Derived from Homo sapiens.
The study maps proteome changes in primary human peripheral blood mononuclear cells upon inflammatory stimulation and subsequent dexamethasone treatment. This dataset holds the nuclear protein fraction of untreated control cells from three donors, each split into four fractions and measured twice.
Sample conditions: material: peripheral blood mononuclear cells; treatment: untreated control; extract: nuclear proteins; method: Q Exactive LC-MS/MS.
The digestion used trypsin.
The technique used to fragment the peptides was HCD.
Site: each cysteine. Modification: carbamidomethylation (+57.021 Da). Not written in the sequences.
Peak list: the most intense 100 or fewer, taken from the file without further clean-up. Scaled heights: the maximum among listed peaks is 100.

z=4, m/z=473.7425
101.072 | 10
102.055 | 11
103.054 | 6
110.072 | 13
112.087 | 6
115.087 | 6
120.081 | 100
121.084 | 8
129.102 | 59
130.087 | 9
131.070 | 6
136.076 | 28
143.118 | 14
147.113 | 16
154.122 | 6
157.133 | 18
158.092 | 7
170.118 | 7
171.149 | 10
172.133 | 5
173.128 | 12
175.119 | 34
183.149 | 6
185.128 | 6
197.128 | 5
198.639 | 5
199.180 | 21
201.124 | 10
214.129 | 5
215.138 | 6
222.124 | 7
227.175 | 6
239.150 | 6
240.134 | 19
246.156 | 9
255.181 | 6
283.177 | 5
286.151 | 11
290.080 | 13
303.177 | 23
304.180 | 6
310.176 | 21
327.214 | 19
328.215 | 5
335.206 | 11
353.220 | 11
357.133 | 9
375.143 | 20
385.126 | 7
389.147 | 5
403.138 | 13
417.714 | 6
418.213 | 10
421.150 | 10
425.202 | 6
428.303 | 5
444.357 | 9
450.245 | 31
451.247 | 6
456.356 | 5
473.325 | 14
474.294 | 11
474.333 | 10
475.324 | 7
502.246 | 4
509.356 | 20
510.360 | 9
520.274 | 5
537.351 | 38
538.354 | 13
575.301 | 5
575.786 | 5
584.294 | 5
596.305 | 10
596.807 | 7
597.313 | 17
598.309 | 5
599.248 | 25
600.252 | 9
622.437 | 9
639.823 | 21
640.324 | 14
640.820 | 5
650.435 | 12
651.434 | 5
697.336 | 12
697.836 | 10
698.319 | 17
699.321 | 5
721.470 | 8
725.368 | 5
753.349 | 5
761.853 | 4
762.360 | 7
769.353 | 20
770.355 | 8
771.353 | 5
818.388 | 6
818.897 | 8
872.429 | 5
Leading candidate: QKLEDSYRFQFFQR - firm
Monoisotopic mass: 1890.9377 Da | Intensity explained: 39% | Backbone bonds with an ion: 11 of 13 | Precursor neutral mass: 1890.941 Da
Matched peaks:
| m/z | ion |
|---|---|
| 120.081 | b2-H2O++ |
| 175.119 | y1 |
| 450.245 | y3 |
| 136.076 | imm(Y) |
| 303.177 | y2 |
| 639.823 | y9++ |
| 240.134 | b2-NH3 |
| 597.313 | y4 |
| 640.324 | y9++ 13C |
| 697.336 | y10++ |
| 286.151 | y2-NH3 |
| 353.220 | b3-NH3 |
| 102.055 | imm(E) |
| 697.836 | y10++ 13C |
| 101.072 | a1 |
| 596.305 | y8++ |
| 818.897 | y12++ 13C |
| 762.360 | y11++ 13C |
| 158.092 | y1-NH3 |
| 596.807 | y8++ 13C |
| 451.247 | y3 13C |
| 818.388 | y12++ |
| 239.150 | b2-H2O |
| 112.087 | imm(R-NH3) |
| 304.180 | y2 13C |
| 584.294 | b9++ |
| 753.349 | y11-NH3++ |
| 872.429 | y6 |
| 640.820 | y9++ 13C2 |
| 725.368 | y5 |
| 575.786 | b9-NH3++ |
| 502.246 | b8-NH3++ |
| 761.853 | y11++ |